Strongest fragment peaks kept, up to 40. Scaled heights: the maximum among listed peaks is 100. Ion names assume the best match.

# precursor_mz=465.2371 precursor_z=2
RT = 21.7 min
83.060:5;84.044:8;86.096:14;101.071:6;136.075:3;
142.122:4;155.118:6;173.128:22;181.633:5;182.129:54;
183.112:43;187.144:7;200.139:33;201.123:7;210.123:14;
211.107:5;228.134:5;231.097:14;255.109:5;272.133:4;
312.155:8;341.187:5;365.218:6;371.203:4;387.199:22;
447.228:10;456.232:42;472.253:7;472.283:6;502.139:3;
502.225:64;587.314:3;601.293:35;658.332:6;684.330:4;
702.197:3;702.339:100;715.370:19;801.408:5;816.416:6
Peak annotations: 702.339 (y6) | 502.225 (y4) | 183.112 (internal VT-H2O) | 456.232 (prec-H2O++) | 601.293 (y5) | 200.139 (a2) | 173.128 (internal VT-CO) | 387.199 (y3) | 210.123 (b2-H2O) | 231.097 (y2) | 84.044 (immonium Q-NH3) | 312.155 (b3-NH3) | 472.253 (internal TVDR) | 201.123 (internal VT) | 101.071 (a1) | 228.134 (b2) | 341.187 (b6-H2O++) | 801.408 (y7) | 211.107 (b2-NH3) | 272.133 (internal DR) | 371.203 (internal VDR) | 684.330 (y6-H2O)
Possible identities:
1. QVTVDRPD - very strong
Modified residues: none
Chemical formula: C38H64N12O15
Matched intensity: 73%
Backbone bonds with an ion: 6 of 7
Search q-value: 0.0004
Measured neutral mass: 928.460 Da
Termini: one end was not made by the enzyme
Order not shown by the fragments: P7-D8

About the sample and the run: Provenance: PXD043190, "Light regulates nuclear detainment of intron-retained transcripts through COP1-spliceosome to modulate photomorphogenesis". The sample was prepared from Arabidopsis thaliana. Conditions of this sample: genotype: DCS2 overexpression (YFP tag); treatment: immunoprecipitation bait DCS2 (YFP tag). Proteins were proteolysed with trypsin. MS instrument: Orbitrap Fusion | fragmentation: HCD.